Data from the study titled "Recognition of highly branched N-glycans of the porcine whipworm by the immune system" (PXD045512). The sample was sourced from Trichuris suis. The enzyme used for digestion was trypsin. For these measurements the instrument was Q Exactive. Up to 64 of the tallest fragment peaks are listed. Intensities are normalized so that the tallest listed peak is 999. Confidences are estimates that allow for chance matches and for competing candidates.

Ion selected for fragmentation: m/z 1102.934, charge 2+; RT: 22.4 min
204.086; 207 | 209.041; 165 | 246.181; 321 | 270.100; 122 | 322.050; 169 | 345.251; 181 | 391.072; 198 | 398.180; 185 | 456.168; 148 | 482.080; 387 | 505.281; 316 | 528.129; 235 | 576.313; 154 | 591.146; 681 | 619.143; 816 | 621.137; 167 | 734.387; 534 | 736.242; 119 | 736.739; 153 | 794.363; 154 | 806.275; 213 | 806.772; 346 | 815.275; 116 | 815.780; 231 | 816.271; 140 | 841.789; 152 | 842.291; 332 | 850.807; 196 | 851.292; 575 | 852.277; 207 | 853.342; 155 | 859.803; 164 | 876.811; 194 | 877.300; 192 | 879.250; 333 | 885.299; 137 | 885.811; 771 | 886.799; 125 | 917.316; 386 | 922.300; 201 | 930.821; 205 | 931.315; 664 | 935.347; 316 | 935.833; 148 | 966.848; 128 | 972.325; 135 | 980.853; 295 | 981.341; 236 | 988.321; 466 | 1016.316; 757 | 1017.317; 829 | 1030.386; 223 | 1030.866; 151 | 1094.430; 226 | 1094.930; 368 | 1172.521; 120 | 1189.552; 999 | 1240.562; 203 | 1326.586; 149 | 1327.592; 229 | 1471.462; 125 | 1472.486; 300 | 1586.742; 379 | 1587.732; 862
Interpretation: unknown